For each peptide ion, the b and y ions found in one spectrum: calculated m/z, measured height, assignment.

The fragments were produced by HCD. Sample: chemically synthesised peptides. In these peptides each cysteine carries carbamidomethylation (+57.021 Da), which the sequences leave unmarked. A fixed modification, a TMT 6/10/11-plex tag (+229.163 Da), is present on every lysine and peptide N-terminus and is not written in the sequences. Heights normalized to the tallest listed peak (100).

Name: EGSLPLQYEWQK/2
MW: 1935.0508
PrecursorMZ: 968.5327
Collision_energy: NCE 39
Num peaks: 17
359.213 30 b1
376.276 48 y1
416.234 17 b2
503.266 100 b3
504.334 33 y2
616.350 83 b4
690.414 45 y3
713.403 8 b5
819.456 21 y4
826.487 18 b6
982.520 22 y5
1110.578 10 y6
1117.609 7 b8
1223.662 4 y7
1246.652 14 b9
1320.715 37 y8
1577.853 3 y11

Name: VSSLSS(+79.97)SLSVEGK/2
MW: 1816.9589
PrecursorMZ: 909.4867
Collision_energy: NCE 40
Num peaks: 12
329.239 100 b1
376.276 94 y1
416.271 52 b2
433.297 96 y2
503.303 73 b3
562.340 49 y3
616.387 41 b4
661.408 17 y4
703.419 16 b5
748.440 24 y5
861.524 20 y6
948.556 11 y7

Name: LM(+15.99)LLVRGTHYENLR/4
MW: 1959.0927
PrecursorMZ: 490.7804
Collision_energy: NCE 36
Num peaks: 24
175.119 39 y1
288.203 11 y2
343.254 31 b1
347.680 11 y5^2
402.246 56 y3
416.209 6 y6^2
422.923 4 b9^3
453.249 2 y11^3
486.317 3 b6^2
514.828 3 b7^2
520.292 3 b11^3
531.289 100 y4
565.352 35 b8^2
573.294 3 y9^2
603.374 16 b3
622.828 16 y10^2
633.881 41 b9^2
679.370 16 y11^2
694.352 78 y5
716.458 3 b4
735.912 8 y12^2
809.430 3 y13^2
831.411 3 y6
989.480 5 y8

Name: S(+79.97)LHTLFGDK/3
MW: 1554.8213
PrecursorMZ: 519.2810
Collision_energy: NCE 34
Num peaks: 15
324.159 57 b3^2
348.200 6 y4^2
374.683 67 b4^2
376.276 39 y1
397.169 6 b1
431.225 15 b5^2
491.303 18 y2
504.759 4 b6^2
510.253 1 b2
533.270 2 b7^2
548.324 96 y3
647.312 9 b3
695.393 100 y4
808.477 20 y5
909.524 8 y6

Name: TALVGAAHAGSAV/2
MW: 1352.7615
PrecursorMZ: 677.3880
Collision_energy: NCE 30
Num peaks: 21
189.123 2 y2
331.218 5 b1
402.255 5 b2
404.214 7 y5
475.785 100 b8^2
511.303 74 b9^2
515.339 11 b3
539.814 63 b10^2
541.273 16 y6
583.330 59 b11^2
612.310 5 y7
614.407 14 b4
618.849 44 b12^2
671.429 15 b5
740.369 6 y9
742.466 25 b6
813.503 78 b7
839.437 3 y10
950.562 11 b8
952.521 2 y11
1023.558 3 y12

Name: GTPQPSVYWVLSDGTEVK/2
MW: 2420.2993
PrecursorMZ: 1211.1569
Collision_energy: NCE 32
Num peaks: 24
287.192 8 b1
376.276 62 y1
388.239 76 b2
475.344 35 y2
604.387 14 y3
613.351 83 b4
705.434 7 y4
762.456 100 y5
797.435 17 b6
877.483 19 y6
896.504 36 b7
904.985 6 y14^2
964.515 39 y7
1017.541 12 y16^2
1059.567 27 b8
1077.599 36 y8
1176.667 22 y9
1245.646 14 b9
1344.715 16 b10
1362.747 16 y10
1457.799 7 b11
1525.810 12 y11
1659.858 12 b13
1808.963 7 y14

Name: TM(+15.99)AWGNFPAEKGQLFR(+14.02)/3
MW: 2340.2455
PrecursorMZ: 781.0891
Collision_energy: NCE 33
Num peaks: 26
189.135 78 y1
331.218 27 b1
336.203 7 y2
478.253 11 b2
496.316 46 y6^2
549.290 21 b3
560.837 16 y7^2
634.367 24 y5
644.882 100 y9^2
718.417 26 y10^2
735.370 26 b4
792.391 13 b5
803.949 50 y12^2
854.450 19 b11^2
882.961 9 b12^2
896.988 33 y13^2
906.434 30 b6
932.507 33 y14^2
946.990 16 b13^2
991.625 9 y6
1003.532 28 b14^2
1006.025 12 y15^2
1053.503 28 b7
1077.066 31 b15^2
1191.705 9 y8
1288.757 35 y9